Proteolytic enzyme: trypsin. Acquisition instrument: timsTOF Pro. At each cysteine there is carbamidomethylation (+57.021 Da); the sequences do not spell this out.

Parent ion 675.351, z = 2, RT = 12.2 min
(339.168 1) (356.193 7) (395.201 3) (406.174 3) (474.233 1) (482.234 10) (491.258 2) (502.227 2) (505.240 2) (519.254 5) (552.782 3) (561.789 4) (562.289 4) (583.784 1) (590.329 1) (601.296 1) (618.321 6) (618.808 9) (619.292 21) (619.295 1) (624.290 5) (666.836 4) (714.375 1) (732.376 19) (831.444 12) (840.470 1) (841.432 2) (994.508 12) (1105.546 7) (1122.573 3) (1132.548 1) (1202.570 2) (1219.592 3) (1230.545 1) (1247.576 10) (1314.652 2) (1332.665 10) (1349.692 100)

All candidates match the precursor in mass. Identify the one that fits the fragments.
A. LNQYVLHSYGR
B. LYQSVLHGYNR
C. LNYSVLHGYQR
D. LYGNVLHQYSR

(A)

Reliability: 99%
Peak labels: 395.20 y3, 482.23 y4, 619.30 y5, 732.38 y6, 831.44 y7, 994.51 y8, 1122.57 y9, 561.79 y9^2, 618.81 y10^2, 356.19 b3, 519.25 b4, 618.32 b5, 1105.55 y9-NH3, 552.78 y9-H2O^2, 1219.59 y10-NH3, 339.17 b3-NH3, 502.23 b4-NH3, 601.30 b5-NH3, 714.38 b6-NH3, 491.26 a4, 590.33 a5, 666.84 p-NH3^2, 1349.69 p, 406.17 int(NQY), 505.24 int(NQYV), 562.29 y9^2 13C